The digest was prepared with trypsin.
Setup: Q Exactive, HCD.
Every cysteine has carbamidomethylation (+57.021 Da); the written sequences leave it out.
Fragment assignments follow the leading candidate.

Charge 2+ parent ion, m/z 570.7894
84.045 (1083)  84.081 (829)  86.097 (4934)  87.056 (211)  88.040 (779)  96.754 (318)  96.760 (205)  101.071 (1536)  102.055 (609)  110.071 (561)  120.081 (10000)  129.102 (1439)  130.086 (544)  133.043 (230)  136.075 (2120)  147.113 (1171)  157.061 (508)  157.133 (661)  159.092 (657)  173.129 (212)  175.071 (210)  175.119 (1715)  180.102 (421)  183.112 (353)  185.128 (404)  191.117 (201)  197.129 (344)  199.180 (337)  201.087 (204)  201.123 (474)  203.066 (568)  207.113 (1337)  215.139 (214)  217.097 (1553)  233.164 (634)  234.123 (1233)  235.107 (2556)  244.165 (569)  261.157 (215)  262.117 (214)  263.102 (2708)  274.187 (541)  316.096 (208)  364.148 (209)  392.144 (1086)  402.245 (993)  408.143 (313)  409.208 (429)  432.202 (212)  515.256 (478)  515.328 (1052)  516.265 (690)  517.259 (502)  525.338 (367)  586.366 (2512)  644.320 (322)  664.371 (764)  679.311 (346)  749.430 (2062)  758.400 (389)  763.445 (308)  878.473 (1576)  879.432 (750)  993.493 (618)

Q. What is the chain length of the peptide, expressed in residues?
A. Length: 9 residues.

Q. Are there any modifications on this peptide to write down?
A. Modifications to report: none.

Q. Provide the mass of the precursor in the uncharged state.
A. From (m/z − 1.00728) × 2 we get 1139.564 Da.

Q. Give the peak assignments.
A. 84.05 = imm E-18 | 86.10 = imm L/I | 88.04 = imm D | 101.07 = imm Q | 102.06 = imm E | 120.08 = imm F | 136.08 = imm Y | 157.13 = int. AL-28 | 175.12 = y1 | 185.13 = int. AL | 235.11 = a2 | 263.10 = b2 | 274.19 = y2 | 364.15 = a3 | 392.14 = b3 | 402.25 = y3 | 515.33 = y4 | 586.37 = y5 | 749.43 = y6 | 878.47 = y7 | 993.49 = y8

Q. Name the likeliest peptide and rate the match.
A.
- FDEYALQVR [99%]

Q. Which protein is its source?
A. threonine--tRNA ligase (TRIADDRAFT_50865, B3S7Z1, Trichoplax adhaerens), residues 589 to 597.

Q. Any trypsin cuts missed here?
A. No.

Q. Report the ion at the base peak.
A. m/z 120.081 is due to imm F, that is, the immonium ion of phenylalanine.

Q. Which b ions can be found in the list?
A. b2 and b3.